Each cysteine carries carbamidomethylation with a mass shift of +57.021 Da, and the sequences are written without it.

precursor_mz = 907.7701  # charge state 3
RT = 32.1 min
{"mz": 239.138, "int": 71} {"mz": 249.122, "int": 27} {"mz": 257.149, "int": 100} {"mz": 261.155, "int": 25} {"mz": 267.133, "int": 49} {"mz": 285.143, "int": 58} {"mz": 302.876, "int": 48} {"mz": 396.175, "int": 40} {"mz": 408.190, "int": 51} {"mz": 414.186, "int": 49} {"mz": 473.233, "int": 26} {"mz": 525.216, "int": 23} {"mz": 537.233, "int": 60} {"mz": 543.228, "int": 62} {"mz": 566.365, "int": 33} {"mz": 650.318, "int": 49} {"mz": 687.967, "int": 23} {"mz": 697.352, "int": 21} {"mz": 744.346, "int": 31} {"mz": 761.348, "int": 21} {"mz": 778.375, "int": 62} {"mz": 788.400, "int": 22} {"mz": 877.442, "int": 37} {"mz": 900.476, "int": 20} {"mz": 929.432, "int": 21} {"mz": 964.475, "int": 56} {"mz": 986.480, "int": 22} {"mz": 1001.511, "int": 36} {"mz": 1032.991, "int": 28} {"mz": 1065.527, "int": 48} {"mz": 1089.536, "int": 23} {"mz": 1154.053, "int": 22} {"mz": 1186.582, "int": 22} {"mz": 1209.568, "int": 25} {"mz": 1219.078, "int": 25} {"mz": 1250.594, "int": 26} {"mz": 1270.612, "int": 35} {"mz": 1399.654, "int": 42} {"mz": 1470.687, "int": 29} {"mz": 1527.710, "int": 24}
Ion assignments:
mz,ion
261.155,y2+
408.190,y3+
537.233,y4+
650.318,y5+
778.375,y6+
877.442,y7+
964.475,y8+
1065.527,y9+
1250.594,y12+
1032.991,y19++
1089.536,y20++
1154.053,y21++
744.346,b6+
473.233,y4-CH4SO+
761.348,y6-NH3+
900.476,y8-CH4SO+
1209.568,y22-H2O++
Peptide candidates:
1) (+43.01)-ELEEISERLEEAGGATSVQIEM(+15.99)NK (prob. 0.65)

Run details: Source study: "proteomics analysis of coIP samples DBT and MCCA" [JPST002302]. Source species: Mus musculus. Sample details: genotype: wild type; treatment: anti-MCCA antibody pull-down. The sample was digested using trypsin. MS2 spectra: HCD, acquired on Q Exactive.